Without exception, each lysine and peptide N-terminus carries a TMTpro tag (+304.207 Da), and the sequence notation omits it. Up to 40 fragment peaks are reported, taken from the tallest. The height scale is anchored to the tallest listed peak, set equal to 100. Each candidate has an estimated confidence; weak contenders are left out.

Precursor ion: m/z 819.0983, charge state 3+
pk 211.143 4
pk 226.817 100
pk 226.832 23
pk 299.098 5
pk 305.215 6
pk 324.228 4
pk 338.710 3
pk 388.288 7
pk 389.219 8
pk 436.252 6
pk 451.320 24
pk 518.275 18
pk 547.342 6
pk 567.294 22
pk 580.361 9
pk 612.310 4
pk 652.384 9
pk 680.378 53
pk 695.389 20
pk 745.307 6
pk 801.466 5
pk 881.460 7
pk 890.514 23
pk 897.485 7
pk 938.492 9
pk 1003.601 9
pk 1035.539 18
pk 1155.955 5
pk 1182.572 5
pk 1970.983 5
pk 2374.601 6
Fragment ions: 451.320 -> y(1)+ +K; 580.361 -> y(2)+ +E; 695.389 -> y(3)+ +D; 881.460 -> y(4)+ +W; 938.492 -> y(5)+ +G; 1035.539 -> y(6)+ +P; 518.275 -> y(6)++; 612.310 -> y(8)++ +ST; 436.252 -> b(1)+ +M; 567.294 -> b(2)+ +M; 680.378 -> b(3)+ +L; 890.514 -> b(5)+ +PI; 1003.601 -> b(6)+ +L; 652.384 -> a(3)+; 211.143 -> LP internal; 324.228 -> LPI internal; 305.215 -> cleaved tag
Candidate peptides: {"MMLPILNDSTPGWDEK": 0.99}
PTMs: only the fixed ones; Formula: C97[13C]14H177N21[15N]4O32S2; Bond coverage: 12 of 15; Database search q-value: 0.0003; Protein: Uncharacterized protein (Bd2803, Q6MJH4); Organism: Bdellovibrio bacteriovorus; Neutral mass: 2454.273 Da

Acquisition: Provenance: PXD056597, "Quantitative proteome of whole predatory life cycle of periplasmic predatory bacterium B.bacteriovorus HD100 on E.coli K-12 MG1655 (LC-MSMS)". The specimen is from Bdellovibrio bacteriovorus HD100. Experimental condition: strain: HD100 and K-12 MG1655; material: cell pellet; genotype: wild type; medium: Ca/HEPES buffer. The proteins were cleaved with trypsin. Spectrometer: Orbitrap Fusion Lumos.